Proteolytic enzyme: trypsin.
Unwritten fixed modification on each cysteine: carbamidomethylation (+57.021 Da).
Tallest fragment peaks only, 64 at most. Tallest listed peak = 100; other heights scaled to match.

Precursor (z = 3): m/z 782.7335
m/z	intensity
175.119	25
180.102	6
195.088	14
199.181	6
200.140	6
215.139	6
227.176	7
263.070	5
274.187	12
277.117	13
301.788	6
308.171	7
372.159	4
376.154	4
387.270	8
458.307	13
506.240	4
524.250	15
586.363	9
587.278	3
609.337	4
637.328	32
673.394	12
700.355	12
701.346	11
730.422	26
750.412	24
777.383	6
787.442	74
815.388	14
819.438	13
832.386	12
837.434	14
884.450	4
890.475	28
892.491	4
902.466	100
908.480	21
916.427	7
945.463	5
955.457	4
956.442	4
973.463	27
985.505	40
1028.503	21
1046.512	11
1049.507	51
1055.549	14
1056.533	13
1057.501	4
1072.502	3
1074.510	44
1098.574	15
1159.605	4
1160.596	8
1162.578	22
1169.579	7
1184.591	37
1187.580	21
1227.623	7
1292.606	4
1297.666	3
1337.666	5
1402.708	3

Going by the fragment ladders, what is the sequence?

The precursor is at m/z 782.7335, its charge is 3+, and its neutral mass is 2345.179 Da.

y series, C-terminal end first, starting from the mass of water plus a proton (19.018):
y1 175.119: +156.101 = R
y2 274.187: +99.068 = V
y3 387.270: +113.083 = L/I
y4 458.307: +71.037 = A
y5 586.363: +128.056 = Q
y6 673.394: +87.031 = S
y7 730.422: +57.028 = G
y8 787.442: +57.020 = G
y9 902.466: +115.024 = D
y10 1049.507: +147.041 = M(+15.99)
y11 1162.578: +113.071 = L/I
From the final y ion to the whole peptide (MH+): 1183.61 = a gap of unknown composition

Stepping through the b ions from the N-terminus, beginning from a proton (1.007):
b2 195.088: +194.081 = a gap that may be G + H (this step gives no order)
b3 308.171: +113.083 = L/I
b5 524.250: +216.079 = a gap that may be D + T, or E + S (this step gives no order)
b6 637.328: +113.078 = L/I
b7 750.412: +113.084 = L/I
b8 837.434: +87.022 = S
b9 908.480: +71.046 = A
b10 1055.549: +147.069 = F
b11 1184.591: +129.042 = E
b12 1297.666: +113.075 = L/I

That gives [194.081]L[216.079]LLSAFELM(ox)DGGSQALVR; these steps do not settle the rest. I and L are not distinguished.

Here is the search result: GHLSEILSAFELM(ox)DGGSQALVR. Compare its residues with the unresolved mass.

194.081: GH, 194.080 by calculation
216.079: SE, 216.075 by calculation
Total: 2345.169 Da calculated, 2345.179 Da from the precursor.

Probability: 0.99
Fragment annotation:
175.12  y1
274.19  y2
387.27  y3
458.31  y4
586.36  y5
673.39  y6
730.42  y7
787.44  y8
902.47  y9
1049.51  y10
1162.58  y11
195.09  b2
308.17  b3
524.25  b5
637.33  b6
750.41  b7
837.43  b8
908.48  b9
1055.55  b10
1184.59  b11
1297.67  b12
884.45  y9-H2O
985.51  y10-CH4SO
1227.62  y12-CH4SO
506.24  b5-H2O
819.44  b8-H2O
890.48  b9-H2O
1028.50  b20-NH3++
609.34  a6
199.18  IL-CO internal
227.18  IL internal
263.07  M(ox)D internal
277.12  FE internal
376.15  LM(ox)D internal